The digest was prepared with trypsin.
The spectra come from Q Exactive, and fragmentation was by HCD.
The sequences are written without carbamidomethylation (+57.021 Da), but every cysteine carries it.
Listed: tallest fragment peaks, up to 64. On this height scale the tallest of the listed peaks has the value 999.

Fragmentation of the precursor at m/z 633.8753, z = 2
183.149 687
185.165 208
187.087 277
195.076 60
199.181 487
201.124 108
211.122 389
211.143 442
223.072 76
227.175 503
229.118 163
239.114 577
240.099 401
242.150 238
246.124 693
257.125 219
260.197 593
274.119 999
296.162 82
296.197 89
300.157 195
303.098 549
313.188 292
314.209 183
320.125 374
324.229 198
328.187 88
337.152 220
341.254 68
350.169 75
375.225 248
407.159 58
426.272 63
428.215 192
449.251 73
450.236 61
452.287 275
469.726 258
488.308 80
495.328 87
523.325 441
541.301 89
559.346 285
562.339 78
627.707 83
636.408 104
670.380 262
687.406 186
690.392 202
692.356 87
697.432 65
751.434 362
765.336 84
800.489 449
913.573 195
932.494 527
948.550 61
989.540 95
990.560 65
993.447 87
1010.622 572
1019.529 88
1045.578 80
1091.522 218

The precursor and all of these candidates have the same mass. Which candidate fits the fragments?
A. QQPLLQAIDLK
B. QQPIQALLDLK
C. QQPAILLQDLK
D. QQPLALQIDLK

Which one? A, QQPLLQAIDLK. Matches among the b and y ions: 9 for A, 7 for B, 5 for C and 7 for D.

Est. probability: 99%
Ions assigned:
239.114 → b2-H2O
240.099 → b2-NH3
257.125 → b2
260.197 → y2
300.157 → internal-AID
313.188 → internal-LQA
324.229 → internal-PLL
337.152 → b3-NH3
375.225 → y3
426.272 → internal-LLQA
428.215 → internal-QAID
449.251 → b4-H2O
450.236 → b4-NH3
452.287 → internal-QPLL
488.308 → y4
523.325 → internal-PLLQA
559.346 → y5
562.339 → b5-H2O
636.408 → internal-PLLQAI
670.380 → y6-NH3
687.406 → y6
690.392 → b6-H2O
800.489 → y7
913.573 → y8
989.540 → b9-H2O
1010.622 → y9